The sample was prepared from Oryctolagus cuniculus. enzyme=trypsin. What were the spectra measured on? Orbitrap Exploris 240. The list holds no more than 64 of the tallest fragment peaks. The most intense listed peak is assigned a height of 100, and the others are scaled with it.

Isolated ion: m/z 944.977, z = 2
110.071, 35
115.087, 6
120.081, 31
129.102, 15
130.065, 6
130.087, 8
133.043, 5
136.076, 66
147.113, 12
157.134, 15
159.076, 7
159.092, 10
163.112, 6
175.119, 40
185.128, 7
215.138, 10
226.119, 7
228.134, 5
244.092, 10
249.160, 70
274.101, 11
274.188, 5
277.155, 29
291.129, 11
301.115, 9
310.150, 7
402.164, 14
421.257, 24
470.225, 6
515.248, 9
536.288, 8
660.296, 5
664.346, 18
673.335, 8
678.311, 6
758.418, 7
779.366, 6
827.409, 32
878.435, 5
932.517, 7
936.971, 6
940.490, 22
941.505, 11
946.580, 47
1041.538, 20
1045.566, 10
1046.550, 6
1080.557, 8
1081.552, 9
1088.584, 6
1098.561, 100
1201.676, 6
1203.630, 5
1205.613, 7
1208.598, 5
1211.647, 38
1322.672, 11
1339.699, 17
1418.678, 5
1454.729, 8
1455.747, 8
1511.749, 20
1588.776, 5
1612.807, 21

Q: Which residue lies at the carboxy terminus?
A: R, that is, arginine.

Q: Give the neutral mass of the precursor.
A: Take the m/z, subtract 1.00728, multiply what remains by 2, and you get 1887.939 Da.

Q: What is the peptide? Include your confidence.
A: YITGDQLGTLYQDFVR
Estimated confidence: 0.99

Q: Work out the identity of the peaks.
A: 1098.561 y9 | 249.160 a2 | 136.076 Imm-Y | 175.119 y1 | 1211.647 y10 | 827.409 y6 | 120.081 Imm-F | 277.155 b2 | 421.257 y3 | 940.490 y7 | 1612.807 y14 | 1511.749 y13 | 1041.538 y8 | 664.346 y5 | 1339.699 y11 | 402.164 TGDQ internal | 1322.672 y11-NH3 | 244.092 DQ internal | 215.138 IT internal | 301.115 GDQ internal | 1081.552 y9-H2O M+1 | 1454.729 y12 | 1080.557 y9-H2O | 536.288 y4 | 159.076 TG internal | 678.311 b6 | 274.188 y2 | 660.296 b6-H2O

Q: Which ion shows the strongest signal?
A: At m/z 1098.561 the ion is y9, which denotes the last 9 residues (GTLYQDFVR), charge 1+.

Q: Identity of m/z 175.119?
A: m/z 175.119 corresponds to y1, i.e. the last residue (R), charge 1+.